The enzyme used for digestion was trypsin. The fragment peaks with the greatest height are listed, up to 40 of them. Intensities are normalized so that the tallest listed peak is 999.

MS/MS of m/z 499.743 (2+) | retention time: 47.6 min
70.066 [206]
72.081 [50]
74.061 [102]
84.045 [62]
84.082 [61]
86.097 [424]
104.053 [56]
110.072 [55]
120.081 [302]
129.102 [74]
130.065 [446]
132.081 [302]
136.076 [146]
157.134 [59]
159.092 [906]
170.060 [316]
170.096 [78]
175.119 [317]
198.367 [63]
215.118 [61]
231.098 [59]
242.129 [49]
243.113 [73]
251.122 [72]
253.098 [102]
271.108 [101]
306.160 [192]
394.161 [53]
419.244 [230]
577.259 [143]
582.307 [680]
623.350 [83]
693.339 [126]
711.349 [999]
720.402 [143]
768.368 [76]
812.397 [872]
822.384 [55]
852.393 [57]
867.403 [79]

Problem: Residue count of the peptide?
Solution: Length: 7 residues.

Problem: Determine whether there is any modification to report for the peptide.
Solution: Modifications to report: none.

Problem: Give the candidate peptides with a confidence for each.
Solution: WTEYLMR
Confidence in the match: high, 99%
Next best: none

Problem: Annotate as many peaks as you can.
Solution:
mz,ion
711.349,y5
159.092,imm(W)
812.397,y6
582.307,y4
86.097,imm(L/I)
175.119,y1
419.244,y3
306.160,y2
136.076,imm(Y)
693.339,y5-H2O
74.061,imm(T)
84.045,imm(E-H2O)
231.098,int(TE)
104.053,imm(M)
394.161,int(TEY)